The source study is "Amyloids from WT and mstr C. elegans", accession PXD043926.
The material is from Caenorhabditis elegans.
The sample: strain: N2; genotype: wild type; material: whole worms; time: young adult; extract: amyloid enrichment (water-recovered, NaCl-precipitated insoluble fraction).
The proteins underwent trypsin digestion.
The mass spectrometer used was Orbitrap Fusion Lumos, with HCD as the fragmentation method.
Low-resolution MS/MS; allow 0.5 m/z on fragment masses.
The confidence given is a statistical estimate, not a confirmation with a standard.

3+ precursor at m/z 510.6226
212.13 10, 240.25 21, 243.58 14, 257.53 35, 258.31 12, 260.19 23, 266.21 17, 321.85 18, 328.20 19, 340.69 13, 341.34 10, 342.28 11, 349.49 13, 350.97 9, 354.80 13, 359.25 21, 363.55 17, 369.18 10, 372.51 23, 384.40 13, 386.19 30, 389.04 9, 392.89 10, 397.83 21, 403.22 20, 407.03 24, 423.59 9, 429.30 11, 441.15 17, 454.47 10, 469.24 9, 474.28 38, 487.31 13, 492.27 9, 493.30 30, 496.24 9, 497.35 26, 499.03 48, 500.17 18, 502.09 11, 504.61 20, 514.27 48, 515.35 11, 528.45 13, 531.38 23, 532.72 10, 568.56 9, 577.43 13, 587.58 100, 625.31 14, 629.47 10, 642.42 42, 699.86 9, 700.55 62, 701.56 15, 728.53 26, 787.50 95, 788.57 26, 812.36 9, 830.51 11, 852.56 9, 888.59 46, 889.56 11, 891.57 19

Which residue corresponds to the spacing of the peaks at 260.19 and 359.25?
A residue mass of 99.07, that of valine (V), matches the observed gap of 99.06.

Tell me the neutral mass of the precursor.
Computed: 1528.846 Da. Method: (m/z − 1.00728) × 3.

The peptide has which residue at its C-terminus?
Lysine (K).

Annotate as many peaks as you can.
587.58 is y5+, 787.50 is y7+, 700.55 is y6+, 514.27 is b5+, 888.59 is y8+, 642.42 is b6+, 474.28 is y4+, 257.53 is b5++, 386.19 is b4+, 788.57 is y7+ isotope, 260.19 is y2+, 359.25 is y3+, 321.85 is b6++, 625.31 is b6-NH3+, 515.35 is b5+ isotope, 889.56 is y8+ isotope, 342.28 is y3-NH3+, 369.18 is b4-NH3+, 812.36 is b8-H2O+, 496.24 is b5-H2O+

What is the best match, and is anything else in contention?
KEGAQQTSLLDVLK
Estimated confidence: near certain, 99%

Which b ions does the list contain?
b4, b5 and b6.

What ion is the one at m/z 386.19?
At m/z 386.19 the ion is b4+, which denotes the first 4 residues (KEGA), charge 1+.